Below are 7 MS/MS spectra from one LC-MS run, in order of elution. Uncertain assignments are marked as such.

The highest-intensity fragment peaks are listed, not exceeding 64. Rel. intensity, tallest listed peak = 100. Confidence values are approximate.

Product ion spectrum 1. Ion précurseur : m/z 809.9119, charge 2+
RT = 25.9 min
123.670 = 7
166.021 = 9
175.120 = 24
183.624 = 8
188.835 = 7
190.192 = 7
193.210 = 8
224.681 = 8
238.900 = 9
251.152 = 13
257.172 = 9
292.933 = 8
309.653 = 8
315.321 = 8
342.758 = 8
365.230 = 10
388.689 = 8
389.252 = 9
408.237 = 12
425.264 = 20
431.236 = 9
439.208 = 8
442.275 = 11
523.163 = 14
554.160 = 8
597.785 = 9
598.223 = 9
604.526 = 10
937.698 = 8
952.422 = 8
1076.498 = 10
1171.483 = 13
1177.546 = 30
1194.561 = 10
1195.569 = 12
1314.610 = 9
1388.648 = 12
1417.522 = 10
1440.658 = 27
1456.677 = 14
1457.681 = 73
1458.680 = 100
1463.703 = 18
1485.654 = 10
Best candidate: (+304.21)-HTNYNMEHIR
Certainty: fairly confident, 90%
Other candidates: -
Bond coverage: 4 of 9; Source protein: Alpha-actinin-1 (Actn1, Q7TPR4); Protein positions: 705-714; Residues the ladder does not order: N3-E7, H8-I9
Peak assignments:
1177.546	y9
175.120	y1
425.264	y3
408.237	y3-17
1195.569	b7 M+1
442.275	b1
1076.498	y8
1194.561	b7
597.785	b7(2+)

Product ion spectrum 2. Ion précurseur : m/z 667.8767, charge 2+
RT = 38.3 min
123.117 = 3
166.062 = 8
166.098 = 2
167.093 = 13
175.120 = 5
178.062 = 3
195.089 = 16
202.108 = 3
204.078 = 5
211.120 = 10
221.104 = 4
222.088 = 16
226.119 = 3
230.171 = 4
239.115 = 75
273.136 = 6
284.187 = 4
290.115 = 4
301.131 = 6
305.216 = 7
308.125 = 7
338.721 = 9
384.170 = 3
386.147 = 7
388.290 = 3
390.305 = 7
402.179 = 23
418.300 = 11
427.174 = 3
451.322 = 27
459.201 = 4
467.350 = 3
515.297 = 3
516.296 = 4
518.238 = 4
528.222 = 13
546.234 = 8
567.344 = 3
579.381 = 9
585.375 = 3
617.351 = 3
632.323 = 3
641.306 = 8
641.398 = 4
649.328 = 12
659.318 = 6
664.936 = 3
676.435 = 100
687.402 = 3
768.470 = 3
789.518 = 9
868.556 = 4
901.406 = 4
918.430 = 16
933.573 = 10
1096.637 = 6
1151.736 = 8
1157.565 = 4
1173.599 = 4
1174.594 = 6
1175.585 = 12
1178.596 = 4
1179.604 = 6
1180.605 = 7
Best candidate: (+42.01)-MTDRLPQK(+304.21)
Certainty: fairly confident, 95%
Other candidates: -
Bond coverage: 4 of 7; Source protein: Uncharacterized protein (Q3UE27); Protein positions: 1-8; Residues the ladder does not order: M1-R4
Peak assignments:
676.435	y3
451.322	y1
528.222	b4-18
579.381	y2
789.518	y4
641.306	b5-18
546.234	b4
305.216	intact tag
659.318	b5
518.238	a4

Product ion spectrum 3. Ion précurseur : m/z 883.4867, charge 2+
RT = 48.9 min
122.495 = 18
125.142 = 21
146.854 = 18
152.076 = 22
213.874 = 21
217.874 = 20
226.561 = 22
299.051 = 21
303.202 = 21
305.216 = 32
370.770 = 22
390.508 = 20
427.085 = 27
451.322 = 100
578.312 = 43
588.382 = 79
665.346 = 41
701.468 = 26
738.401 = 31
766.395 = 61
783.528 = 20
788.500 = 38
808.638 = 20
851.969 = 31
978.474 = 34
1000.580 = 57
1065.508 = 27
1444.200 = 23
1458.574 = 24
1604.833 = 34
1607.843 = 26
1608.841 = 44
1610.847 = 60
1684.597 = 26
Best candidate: (+304.21)-GSESTPDSLHK(+304.21)
Certainty: confident, 99%
Other candidates: -
Bond coverage: 7 of 10; Source protein: Liprin-alpha-3 (Ppfia3, P60469); Protein positions: 746-756; Residues the ladder does not order: G1-E3, P6-D7
Peak assignments:
451.322	y1
588.382	y2
766.395	b5
1000.580	y6
578.312	b3
665.346	b4
788.500	y4
978.474	b7
305.216	intact tag
738.401	a5
1065.508	b8
701.468	y3

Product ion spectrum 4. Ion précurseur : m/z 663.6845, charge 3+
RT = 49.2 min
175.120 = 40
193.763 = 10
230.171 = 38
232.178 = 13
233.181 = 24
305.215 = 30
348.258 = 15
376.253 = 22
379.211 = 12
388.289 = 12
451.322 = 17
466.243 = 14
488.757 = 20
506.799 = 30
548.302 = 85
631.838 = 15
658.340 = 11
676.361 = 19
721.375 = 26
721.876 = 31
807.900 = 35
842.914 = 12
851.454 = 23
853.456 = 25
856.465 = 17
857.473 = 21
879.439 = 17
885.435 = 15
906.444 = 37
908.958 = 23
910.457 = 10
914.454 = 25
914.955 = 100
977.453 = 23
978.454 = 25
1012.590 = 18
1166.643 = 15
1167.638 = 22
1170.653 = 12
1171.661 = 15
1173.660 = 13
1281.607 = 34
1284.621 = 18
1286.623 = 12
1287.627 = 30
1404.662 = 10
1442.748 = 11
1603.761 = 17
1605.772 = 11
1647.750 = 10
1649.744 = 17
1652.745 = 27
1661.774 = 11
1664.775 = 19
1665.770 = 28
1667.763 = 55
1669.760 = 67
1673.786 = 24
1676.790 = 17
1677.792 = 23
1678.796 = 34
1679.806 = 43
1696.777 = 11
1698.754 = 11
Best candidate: (+304.21)-AGDAGGEDK(+304.21)NSFGR
Certainty: confident, 99%
Other candidates: -
Bond coverage: 7 of 13; Source protein: Erythrocyte membrane protein band 4.1 like 1 (Epb41l1, E9PV14); Protein positions: 1199-1212; Residues the ladder does not order: G2-D3, A4-G5, G6-D8, K9-N10, F12-G13
Peak assignments:
548.302	b3
175.120	y1
721.876	y11(2+) M+1
305.215	intact tag
506.799	y6(2+)
721.375	y11(2+)
978.454	b8 M+1
977.453	b8
376.253	b1
676.361	b5
1012.590	y6
348.258	a1
466.243	y4
379.211	y3

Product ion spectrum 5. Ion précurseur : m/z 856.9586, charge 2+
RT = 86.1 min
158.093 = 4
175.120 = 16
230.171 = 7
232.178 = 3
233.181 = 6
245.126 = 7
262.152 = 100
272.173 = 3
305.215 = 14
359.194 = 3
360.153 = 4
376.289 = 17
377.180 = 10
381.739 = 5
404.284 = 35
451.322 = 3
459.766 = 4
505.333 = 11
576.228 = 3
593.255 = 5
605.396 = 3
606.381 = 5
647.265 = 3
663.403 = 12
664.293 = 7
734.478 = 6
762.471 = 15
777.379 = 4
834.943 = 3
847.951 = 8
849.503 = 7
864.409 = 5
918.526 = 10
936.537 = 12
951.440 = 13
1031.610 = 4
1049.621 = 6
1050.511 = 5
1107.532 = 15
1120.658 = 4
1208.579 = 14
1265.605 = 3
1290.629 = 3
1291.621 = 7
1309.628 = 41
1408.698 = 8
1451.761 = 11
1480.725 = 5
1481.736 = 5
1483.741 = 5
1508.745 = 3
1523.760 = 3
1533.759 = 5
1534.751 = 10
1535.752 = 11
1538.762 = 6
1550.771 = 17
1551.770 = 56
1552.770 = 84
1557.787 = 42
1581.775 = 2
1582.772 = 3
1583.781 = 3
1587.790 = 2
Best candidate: (+304.21)-VTTGVSSIASEDSR
Certainty: confident, 99%
Other candidates: -
Bond coverage: 12 of 13; Source protein: Teneurin-2 (Tenm2, Q9WTS5); Protein positions: 2571-2584; Residues the ladder does not order: S10-E11
Peak assignments:
262.152	y2
1309.628	y13
404.284	b1
376.289	a1
175.120	y1
1107.532	y11
762.471	b5
1208.579	y12
305.215	intact tag
951.440	y9
663.403	b4
936.537	b7
505.333	b2
1451.761	b12
377.180	y3
918.526	b7-18
847.951	prec-18(2+)
1291.621	y13-18
245.126	y2-17
849.503	b6
664.293	y6
1049.621	b8
734.478	a5
1050.511	y10
606.381	b3
593.255	y5
864.409	y8
360.153	y3-17
1120.658	b9
777.379	y7
158.093	y1-17
1031.610	b8-18
576.228	y5-17
359.194	int TTGV
647.265	y6-17

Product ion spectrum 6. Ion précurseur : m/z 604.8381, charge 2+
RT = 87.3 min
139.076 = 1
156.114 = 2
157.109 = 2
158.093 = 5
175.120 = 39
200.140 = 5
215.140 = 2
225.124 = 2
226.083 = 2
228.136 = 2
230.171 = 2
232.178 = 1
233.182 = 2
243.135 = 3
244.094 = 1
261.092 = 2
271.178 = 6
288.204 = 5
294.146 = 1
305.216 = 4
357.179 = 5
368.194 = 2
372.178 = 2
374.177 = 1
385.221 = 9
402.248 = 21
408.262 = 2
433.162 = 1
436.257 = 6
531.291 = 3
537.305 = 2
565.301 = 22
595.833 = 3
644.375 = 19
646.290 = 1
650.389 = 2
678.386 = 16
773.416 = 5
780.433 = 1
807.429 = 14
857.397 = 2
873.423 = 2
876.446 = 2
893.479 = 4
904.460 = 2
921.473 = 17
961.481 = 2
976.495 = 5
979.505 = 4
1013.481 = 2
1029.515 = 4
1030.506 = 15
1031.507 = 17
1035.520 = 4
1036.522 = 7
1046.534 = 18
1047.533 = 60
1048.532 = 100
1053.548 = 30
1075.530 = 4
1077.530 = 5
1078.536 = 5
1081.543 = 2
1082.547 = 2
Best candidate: (+304.21)-MELENIR
Certainty: confident, 99%
Other candidates: -
Bond coverage: 6 of 6; Source protein: Cytohesin-2 (Cyth2, P63034); Protein positions: 17-23; Residues the ladder does not order: none
Peak assignments:
175.120	y1
565.301	b2
402.248	y3
644.375	y5
921.473	b5
678.386	b3
807.429	b4
385.221	y3-17
271.178	y2-17
436.257	b1
773.416	y6
158.093	y1-17
357.179	int LEN
288.204	y2
305.216	intact tag
893.479	a5
531.291	y4
595.833	prec-18(2+)
408.262	a1
372.178	int ELE
650.389	a3
537.305	a2
157.109	y1-18

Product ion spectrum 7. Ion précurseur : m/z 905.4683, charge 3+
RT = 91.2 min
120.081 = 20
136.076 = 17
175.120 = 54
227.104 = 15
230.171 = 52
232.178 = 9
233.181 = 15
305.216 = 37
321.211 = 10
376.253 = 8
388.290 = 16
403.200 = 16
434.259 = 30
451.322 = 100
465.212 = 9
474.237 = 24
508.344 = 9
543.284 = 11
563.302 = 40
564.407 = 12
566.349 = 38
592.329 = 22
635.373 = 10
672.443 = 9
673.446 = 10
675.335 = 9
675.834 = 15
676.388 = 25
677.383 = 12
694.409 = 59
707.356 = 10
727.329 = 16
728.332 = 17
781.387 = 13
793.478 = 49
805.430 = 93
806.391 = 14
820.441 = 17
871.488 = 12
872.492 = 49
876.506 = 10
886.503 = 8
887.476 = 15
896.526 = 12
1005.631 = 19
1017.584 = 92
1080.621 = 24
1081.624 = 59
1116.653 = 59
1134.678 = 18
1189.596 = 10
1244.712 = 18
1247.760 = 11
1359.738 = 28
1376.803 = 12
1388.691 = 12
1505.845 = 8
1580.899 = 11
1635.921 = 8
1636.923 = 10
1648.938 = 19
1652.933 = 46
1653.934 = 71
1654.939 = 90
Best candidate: (+304.21)-DGETIHQQLAQMGDLEAIDVAR
Certainty: leaning, 75%
Other candidates: something else (doubtful, 25%)
Peak assignments:
175.120	y1
305.216	intact tag
820.441	b5
1388.691	y13
543.284	b7(2+)
707.356	b4
1189.596	y11
886.503	y8

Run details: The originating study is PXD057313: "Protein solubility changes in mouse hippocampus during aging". Sample organism: Mus musculus. Recorded for this sample: run type: fraction series; material: hippocampus; fraction: 34. The protease used was trypsin. Instrument: Orbitrap Exploris 480, HCD.